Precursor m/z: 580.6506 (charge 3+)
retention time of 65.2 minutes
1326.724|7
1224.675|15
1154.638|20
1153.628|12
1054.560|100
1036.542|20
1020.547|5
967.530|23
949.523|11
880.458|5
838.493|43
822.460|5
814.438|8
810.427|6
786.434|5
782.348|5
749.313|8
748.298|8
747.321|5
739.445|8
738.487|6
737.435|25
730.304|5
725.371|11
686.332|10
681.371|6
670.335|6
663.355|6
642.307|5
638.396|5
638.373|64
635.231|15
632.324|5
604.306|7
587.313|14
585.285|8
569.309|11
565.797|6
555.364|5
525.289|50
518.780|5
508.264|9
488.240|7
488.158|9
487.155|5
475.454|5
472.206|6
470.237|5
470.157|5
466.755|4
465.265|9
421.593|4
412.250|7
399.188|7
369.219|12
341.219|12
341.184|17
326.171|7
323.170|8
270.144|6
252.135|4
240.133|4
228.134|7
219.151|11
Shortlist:
  VFAPTAVSETVLNVHR | secure, 99%
Precursor error: -3.8 ppm; Bonds covered: 9 of 15; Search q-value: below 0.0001; Observed mass: 1738.930 Da
Matched peaks: 219.151 (a_2) | 228.134 (internal LN) | 252.135 (internal APT-H2O) | 270.144 (internal APT) | 341.184 (internal APTA) | 369.219 (y_6++) | 508.264 (y_4-NH3) | 518.780 (y_9-H2O++) | 525.289 (y_4) | 569.309 (b_6-H2O) | 585.285 (internal PTAVSE) | 587.313 (b_6) | 638.373 (y_5) | 663.355 (y_12++) | 737.435 (y_6) | 838.493 (y_7) | 949.523 (y_8-H2O) | 967.530 (y_8) | 1036.542 (y_9-H2O) | 1054.560 (y_9) | 1153.628 (y_10) | 1224.675 (y_11)

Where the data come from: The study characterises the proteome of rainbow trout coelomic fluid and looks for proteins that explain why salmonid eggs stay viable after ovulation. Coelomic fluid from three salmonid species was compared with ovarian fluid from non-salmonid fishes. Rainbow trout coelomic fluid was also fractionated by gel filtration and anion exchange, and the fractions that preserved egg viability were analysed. Protease: trypsin. Which instrument? timsTOF Pro.